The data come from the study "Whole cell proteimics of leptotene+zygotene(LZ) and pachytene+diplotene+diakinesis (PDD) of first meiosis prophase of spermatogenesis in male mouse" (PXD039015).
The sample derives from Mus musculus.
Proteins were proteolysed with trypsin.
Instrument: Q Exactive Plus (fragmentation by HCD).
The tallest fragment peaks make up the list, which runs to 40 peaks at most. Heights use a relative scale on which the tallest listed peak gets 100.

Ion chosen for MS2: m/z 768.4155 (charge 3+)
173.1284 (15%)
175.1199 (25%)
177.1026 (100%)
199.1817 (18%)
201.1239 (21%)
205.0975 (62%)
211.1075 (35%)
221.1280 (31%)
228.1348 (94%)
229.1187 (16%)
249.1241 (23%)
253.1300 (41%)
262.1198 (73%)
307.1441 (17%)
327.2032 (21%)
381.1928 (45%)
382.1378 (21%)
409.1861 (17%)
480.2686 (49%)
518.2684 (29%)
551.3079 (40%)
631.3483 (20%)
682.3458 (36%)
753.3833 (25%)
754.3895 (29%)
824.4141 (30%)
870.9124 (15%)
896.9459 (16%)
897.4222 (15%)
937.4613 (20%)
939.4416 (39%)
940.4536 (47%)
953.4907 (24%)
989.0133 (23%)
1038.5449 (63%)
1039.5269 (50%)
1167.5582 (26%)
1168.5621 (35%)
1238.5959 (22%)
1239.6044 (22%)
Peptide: VQVALEELQDLKGVW[Dioxidation]SELSK (very low)
Precursor neutral mass: 2302.225 Da
What each peak is:
173.1284 (15%) unknown
175.1199 (25%) unknown
177.1026 (100%) unknown
199.1817 (18%) unknown
201.1239 (21%) unknown
205.0975 (62%) unknown
211.1075 (35%) b2-17
221.1280 (31%) unknown
228.1348 (94%) b2
229.1187 (16%) unknown
249.1241 (23%) unknown
253.1300 (41%) unknown
262.1198 (73%) unknown
307.1441 (17%) unknown
327.2032 (21%) b3
381.1928 (45%) unknown
382.1378 (21%) unknown
409.1861 (17%) unknown
480.2686 (49%) unknown
518.2684 (29%) unknown
551.3079 (40%) unknown
631.3483 (20%) unknown
682.3458 (36%) unknown
753.3833 (25%) unknown
754.3895 (29%) unknown
824.4141 (30%) unknown
870.9124 (15%) unknown
896.9459 (16%) y15^2
897.4222 (15%) unknown
937.4613 (20%) y8
939.4416 (39%) unknown
940.4536 (47%) unknown
953.4907 (24%) y16^2
989.0133 (23%) y17^2
1038.5449 (63%) y18^2
1039.5269 (50%) unknown
1167.5582 (26%) unknown
1168.5621 (35%) unknown
1238.5959 (22%) unknown
1239.6044 (22%) unknown